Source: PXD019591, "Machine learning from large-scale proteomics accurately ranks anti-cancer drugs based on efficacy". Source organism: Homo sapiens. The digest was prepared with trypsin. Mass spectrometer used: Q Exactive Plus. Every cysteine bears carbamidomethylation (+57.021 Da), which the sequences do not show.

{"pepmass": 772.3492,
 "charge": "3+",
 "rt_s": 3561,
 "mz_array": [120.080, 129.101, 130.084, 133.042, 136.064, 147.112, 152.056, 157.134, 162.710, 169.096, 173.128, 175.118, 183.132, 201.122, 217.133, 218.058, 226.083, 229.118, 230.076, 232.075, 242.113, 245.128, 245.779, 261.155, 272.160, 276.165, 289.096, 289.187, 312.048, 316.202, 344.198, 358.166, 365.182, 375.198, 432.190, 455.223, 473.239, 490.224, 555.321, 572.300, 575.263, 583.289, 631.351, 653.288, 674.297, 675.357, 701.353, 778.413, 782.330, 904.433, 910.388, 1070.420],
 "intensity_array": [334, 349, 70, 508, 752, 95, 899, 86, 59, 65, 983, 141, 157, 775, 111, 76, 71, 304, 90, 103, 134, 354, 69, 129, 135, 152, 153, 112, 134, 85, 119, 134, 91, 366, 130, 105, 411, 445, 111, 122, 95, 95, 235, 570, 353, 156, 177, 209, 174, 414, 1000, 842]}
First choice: SIACPFVEVEICGAEYDNNK
Reliability: confident
Elemental formula: C99H151N25O35S2
Error: +0.5 ppm
Bonds covered: 11 of 19
Protein: 1-phosphatidylinositol 4,5-bisphosphate phosphodiesterase gamma-2 (PLCG2, P16885)
Location: 1079-1098
Species: Homo sapiens
Neutral mass: 2314.026 Da
Order not fixed by the main ion series: S1-I2, P5-I11, G13-A14
Peak annotations: 147.11 = y1, 261.16 = y2, 375.20 = y3, 490.22 = y4, 653.29 = y5, 782.33 = y6, 910.39 = y8, 1070.42 = y9, 201.12 = b2, 272.16 = b3, 432.19 = b4, 129.10 = y1-H2O, 130.08 = y1-NH3, 173.13 = a2, 217.13 = int PF-CO, 218.06 = int CG, 229.12 = int VE, 230.08 = int DN, 232.08 = int AC, 245.13 = int PF, 289.10 = int CGA, 344.20 = int PFV, 473.24 = int PFVE, 701.35 = int PFVEVE, 120.08 = immonium F, 133.04 = immonium C(cam)